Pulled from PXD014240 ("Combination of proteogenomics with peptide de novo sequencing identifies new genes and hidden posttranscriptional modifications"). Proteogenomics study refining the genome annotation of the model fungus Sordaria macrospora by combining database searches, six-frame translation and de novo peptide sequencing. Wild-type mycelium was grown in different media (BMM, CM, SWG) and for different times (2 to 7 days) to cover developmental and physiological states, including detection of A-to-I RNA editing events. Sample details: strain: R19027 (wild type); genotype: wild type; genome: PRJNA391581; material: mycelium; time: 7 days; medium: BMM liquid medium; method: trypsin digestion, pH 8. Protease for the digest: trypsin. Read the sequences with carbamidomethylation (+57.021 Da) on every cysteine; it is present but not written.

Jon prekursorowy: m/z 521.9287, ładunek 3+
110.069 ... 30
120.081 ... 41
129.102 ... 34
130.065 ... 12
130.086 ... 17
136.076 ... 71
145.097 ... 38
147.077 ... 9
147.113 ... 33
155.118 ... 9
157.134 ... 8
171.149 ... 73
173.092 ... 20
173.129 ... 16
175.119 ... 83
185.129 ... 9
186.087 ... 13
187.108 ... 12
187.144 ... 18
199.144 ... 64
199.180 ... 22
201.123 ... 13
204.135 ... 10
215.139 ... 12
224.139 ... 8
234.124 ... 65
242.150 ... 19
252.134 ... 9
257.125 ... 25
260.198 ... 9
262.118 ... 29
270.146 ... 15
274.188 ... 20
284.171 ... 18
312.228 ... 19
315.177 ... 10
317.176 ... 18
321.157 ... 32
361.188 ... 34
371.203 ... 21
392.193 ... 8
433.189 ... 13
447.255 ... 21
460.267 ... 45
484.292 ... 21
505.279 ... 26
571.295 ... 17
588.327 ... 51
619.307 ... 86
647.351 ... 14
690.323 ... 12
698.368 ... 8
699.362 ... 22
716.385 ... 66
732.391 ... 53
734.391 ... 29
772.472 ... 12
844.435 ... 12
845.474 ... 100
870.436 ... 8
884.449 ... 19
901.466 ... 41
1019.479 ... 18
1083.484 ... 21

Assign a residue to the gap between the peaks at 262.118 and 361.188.
They sit 99.070 apart, and that matches valine (V) (residue mass 99.068).

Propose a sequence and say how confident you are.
{"NFVSSQGQQQWVR": "high"}

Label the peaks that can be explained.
[(120.081, "immonium F"), (175.119, "y1"), (234.124, "a2"), (262.118, "b2"), (274.188, "y2"), (361.188, "b3"), (460.267, "y3"), (571.295, "y4-NH3"), (588.327, "y4"), (699.362, "y5-NH3"), (716.385, "y5"), (901.466, "y7")]

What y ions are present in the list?
y1, y2, y3, y4, y5 and y7.

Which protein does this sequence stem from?
Uncharacterized protein (SMACR_00508, A0A8S9A3A0), residues 467 to 479.